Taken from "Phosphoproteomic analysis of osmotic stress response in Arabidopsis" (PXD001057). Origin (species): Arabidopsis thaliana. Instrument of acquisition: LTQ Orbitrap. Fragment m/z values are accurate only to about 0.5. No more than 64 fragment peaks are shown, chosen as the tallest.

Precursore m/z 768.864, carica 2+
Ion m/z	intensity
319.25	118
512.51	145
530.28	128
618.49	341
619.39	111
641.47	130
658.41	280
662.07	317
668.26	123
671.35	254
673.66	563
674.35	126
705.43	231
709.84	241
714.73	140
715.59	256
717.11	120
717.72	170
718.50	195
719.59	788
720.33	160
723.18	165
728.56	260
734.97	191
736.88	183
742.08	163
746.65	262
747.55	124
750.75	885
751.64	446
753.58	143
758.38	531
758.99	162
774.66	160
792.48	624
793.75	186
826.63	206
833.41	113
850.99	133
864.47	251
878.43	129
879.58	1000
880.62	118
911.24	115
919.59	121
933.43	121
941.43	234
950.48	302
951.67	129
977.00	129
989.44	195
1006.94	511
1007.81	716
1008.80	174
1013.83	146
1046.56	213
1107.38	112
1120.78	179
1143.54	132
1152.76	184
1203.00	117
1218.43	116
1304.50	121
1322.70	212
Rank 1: LTSDLGASSSGGANN[+0.9840]GK
Est. probability: 95%
Next best: nothing close
Modifications: deamidation on N15
Elemental formula: C60H101N19O28
Monoisotopic mass: 1535.7063 Da
Intensity explained: 25%
Backbone bonds with an ion: 8 of 16
Protein: Pyrophosphate-energized vacuolar membrane proton pump 1 (AVP1, P31414)
Assignments:
879.58 → y10
792.48 → y9
618.49 → y7 or y14^2+
662.07 → y15^2+
950.48 → y11
658.41 → b7
705.43 → y8
1322.70 → y15
951.67 → y11 isotope
530.28 → b5
919.59 → b10
319.25 → y3
880.62 → y10 isotope